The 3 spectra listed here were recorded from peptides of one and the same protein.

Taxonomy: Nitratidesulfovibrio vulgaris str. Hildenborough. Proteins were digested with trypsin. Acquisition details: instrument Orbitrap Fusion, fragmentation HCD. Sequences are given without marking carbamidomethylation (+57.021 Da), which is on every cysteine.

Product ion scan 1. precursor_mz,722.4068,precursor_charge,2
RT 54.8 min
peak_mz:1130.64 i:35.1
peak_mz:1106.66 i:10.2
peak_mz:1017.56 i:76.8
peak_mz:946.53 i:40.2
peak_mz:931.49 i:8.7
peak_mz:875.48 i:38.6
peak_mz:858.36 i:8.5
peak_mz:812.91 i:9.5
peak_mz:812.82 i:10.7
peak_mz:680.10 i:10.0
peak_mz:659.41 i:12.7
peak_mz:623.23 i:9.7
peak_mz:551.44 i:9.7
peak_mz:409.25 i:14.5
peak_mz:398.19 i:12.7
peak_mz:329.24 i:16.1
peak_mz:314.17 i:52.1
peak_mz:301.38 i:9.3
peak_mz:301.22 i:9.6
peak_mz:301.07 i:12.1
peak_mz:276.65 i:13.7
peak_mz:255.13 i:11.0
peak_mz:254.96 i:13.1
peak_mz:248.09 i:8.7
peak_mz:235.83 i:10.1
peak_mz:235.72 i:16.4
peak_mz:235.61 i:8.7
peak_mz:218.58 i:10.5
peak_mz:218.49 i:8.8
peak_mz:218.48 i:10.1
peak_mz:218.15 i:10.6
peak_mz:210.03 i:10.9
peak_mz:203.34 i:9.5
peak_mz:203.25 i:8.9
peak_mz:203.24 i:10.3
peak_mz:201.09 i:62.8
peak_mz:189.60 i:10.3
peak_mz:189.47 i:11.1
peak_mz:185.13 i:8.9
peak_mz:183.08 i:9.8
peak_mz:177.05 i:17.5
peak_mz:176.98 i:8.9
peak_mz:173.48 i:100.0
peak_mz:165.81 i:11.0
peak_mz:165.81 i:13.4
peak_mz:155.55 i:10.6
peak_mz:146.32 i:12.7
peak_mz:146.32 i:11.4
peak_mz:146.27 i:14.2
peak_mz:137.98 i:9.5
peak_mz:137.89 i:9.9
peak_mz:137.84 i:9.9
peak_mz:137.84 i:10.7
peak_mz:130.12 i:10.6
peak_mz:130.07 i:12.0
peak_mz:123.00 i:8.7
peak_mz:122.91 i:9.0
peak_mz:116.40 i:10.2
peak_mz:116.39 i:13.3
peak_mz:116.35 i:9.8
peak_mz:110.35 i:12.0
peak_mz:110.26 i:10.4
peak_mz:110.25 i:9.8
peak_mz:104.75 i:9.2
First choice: EAIIAATDTAGIVAK
Match confidence: secure, 99%
Peak annotations:
y2 218.15
y7 659.41
y9 875.48
y10 946.53
y11 1017.56
y12 1130.64
b2 201.09
b3 314.17
b2-H2O 183.08
b4-H2O 409.25

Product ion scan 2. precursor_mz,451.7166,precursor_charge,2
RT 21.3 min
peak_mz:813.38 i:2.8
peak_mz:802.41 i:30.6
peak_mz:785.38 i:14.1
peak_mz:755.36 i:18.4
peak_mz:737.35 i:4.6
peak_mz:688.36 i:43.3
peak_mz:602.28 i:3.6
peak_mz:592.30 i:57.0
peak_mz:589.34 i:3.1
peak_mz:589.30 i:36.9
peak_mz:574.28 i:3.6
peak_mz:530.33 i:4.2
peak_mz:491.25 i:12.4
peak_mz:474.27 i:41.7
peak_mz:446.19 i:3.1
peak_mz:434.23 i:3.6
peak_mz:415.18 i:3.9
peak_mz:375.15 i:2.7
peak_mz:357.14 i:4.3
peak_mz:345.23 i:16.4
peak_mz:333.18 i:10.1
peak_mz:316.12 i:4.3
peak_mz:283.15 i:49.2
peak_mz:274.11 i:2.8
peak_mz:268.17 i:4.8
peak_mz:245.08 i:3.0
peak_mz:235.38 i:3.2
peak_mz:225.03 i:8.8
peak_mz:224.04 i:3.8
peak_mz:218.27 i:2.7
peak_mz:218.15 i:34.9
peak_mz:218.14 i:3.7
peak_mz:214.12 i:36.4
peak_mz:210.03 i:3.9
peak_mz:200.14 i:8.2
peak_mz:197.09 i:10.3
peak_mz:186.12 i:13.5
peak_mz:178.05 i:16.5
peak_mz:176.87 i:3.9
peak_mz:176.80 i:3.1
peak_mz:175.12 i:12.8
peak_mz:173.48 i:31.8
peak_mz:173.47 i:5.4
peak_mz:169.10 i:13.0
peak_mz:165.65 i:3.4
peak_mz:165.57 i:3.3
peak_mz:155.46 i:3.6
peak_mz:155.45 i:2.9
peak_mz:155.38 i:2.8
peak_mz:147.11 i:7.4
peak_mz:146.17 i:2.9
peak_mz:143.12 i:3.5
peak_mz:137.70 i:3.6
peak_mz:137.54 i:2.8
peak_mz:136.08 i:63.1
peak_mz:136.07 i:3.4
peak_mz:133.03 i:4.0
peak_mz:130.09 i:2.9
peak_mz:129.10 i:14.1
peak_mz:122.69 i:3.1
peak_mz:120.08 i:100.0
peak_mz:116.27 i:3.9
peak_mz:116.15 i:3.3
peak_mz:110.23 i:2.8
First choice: FYTGTDAK
Match confidence: secure, 99%
Peak annotations:
y1 147.11
y2 218.15
y3 333.18
y4 434.23
y5 491.25
y6 592.30
y7 755.36
y1-H2O 129.10
y1-NH3 130.09
y2-H2O 200.14
y6-H2O 574.28
y7-H2O 737.35
a2 283.15
GTD internal 274.11
TGTD internal 375.15
imm. F 120.08
imm. Y 136.08

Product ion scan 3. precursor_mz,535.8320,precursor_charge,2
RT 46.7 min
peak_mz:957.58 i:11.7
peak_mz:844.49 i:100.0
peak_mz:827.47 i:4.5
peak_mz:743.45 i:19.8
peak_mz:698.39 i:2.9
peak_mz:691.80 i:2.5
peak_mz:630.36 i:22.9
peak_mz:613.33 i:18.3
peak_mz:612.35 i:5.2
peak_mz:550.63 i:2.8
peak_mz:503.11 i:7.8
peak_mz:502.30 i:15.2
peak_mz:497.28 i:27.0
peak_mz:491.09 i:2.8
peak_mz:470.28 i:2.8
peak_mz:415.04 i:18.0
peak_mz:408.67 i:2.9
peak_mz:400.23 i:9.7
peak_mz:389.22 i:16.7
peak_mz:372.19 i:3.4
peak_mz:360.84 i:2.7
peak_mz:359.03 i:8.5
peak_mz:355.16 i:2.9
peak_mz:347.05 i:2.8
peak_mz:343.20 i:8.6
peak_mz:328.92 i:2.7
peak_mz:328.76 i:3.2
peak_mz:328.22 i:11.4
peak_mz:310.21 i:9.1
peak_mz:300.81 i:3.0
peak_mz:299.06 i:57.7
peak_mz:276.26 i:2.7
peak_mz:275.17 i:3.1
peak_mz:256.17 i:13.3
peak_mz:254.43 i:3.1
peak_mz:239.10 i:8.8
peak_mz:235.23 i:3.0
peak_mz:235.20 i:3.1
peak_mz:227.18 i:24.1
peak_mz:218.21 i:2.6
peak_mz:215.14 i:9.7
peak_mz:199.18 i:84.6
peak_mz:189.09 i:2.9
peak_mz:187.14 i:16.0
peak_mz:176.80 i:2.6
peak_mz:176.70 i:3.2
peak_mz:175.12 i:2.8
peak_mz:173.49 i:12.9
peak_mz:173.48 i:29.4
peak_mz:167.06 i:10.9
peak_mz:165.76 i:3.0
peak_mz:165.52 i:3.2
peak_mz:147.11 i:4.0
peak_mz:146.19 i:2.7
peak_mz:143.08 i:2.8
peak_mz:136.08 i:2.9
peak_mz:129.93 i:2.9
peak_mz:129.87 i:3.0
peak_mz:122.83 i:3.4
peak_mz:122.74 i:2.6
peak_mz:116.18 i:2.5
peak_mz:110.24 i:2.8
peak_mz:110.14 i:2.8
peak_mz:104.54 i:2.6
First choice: IITIQLNQK
Match confidence: secure, 99%
Peak annotations:
y1 147.11
y2 275.17
y3 389.22
y4 502.30
y5 630.36
y6 743.45
y7 844.49
y8 957.58
b2 227.18
b3 328.22
y3-NH3 372.19
y5-NH3 613.33
y7-NH3 827.47
y8-H2O^2+ 470.28
b3-H2O 310.21
a2 199.18
IT-CO internal 187.14
IT internal 215.14
TIQ internal 343.20

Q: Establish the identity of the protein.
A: Oligopeptide/dipeptide ABC transporter, periplasmic oligopeptide/dipeptide-binding protein (DVU_0169, Q72FP4).

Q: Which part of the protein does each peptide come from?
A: FYTGTDAK (164-171), IITIQLNQK (275-283), EAIIAATDTAGIVAK (295-309).

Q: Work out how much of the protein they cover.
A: In residues: 32 of 520, or 6%.